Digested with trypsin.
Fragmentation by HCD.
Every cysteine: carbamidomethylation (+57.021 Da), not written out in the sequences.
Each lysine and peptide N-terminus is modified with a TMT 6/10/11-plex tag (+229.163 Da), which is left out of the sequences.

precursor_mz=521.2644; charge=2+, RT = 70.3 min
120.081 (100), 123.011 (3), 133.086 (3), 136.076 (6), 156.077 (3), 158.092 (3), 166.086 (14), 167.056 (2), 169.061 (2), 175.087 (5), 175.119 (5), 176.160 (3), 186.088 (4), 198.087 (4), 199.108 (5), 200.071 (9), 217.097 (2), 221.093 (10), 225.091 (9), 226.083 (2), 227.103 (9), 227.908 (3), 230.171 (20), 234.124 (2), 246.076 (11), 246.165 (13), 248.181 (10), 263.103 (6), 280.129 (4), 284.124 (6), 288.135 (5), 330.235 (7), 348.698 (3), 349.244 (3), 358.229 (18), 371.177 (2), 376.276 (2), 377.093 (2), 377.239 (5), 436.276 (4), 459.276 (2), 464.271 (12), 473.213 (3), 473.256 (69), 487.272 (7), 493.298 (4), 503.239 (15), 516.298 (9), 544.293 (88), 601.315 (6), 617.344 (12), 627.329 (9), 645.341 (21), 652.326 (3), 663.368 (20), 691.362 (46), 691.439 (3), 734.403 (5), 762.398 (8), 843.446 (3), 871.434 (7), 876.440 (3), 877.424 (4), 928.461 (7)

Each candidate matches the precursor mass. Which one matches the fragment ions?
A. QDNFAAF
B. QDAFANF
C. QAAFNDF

Best fit: B

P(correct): 98%
Peak annotations: {"F immonium": 120.081, "internal-AN-CO": 158.092, "y1": 166.086, "internal-AN": 186.088, "intact tag": 230.171, "y2-NH3": 263.103, "y2": 280.129, "a1": 330.235, "b1": 358.229, "b2": 473.256, "a3": 516.298, "b3": 544.293, "a4": 663.368, "b4": 691.362, "a5": 734.403, "b5": 762.398, "b6": 876.440}